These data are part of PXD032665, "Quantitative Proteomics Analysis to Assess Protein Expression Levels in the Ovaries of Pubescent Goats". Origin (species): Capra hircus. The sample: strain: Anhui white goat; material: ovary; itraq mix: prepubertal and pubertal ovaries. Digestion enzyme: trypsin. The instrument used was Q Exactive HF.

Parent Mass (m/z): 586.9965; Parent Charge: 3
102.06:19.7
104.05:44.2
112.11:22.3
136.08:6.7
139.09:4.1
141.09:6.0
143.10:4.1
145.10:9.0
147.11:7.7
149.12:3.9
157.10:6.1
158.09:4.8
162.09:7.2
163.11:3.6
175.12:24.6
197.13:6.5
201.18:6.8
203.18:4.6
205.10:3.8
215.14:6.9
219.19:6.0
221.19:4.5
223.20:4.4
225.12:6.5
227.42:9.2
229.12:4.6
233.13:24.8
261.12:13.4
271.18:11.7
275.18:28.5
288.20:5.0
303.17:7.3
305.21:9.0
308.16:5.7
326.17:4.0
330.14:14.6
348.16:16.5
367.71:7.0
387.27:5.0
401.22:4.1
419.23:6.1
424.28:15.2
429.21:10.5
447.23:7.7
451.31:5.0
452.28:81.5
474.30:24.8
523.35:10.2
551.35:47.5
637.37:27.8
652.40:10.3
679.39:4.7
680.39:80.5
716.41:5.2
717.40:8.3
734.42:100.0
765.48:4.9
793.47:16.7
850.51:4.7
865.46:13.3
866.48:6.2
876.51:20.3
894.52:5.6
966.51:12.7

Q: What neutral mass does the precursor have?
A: Result 1757.968 Da; calc: (m/z − 1.00728) × 3.

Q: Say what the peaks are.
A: y1 +R 175.12; y2 +I 288.20; y3 +V 387.27; y4 +S 474.30; y5 +Y 637.37; y6 +P 734.42; y6(2+) 367.71; y7 +M 865.46; y8 +T 966.51; b1 +(itraq8)-F 452.28; b2 +V 551.35; b3 +E 680.39; b4 +L 793.47; b5 +T 894.52; y1-NH3 158.09; y2-NH3 271.18; y6-H2O 716.41; y6-NH3 717.40; b5-H2O 876.51; a1 424.28; a2 523.35; a3 652.40; a4 765.48; internal LT-H2O 197.13; internal LT 215.14; internal VE 229.12; internal PY-CO 233.13; internal PY 261.12; internal PYS-H2O 330.14; internal PYS 348.16; internal PYSV 447.23; immonium E 102.06; immonium M 104.05; immonium Y 136.08

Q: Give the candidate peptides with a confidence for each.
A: (itraq8)-FVELTMPYSVIR [near certain]

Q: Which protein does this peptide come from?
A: Alpha-2-macroglobulin (A2M, Q7SIH1, Bos taurus), residues 795 to 806; the same sequence is also encoded elsewhere (other genes: 1).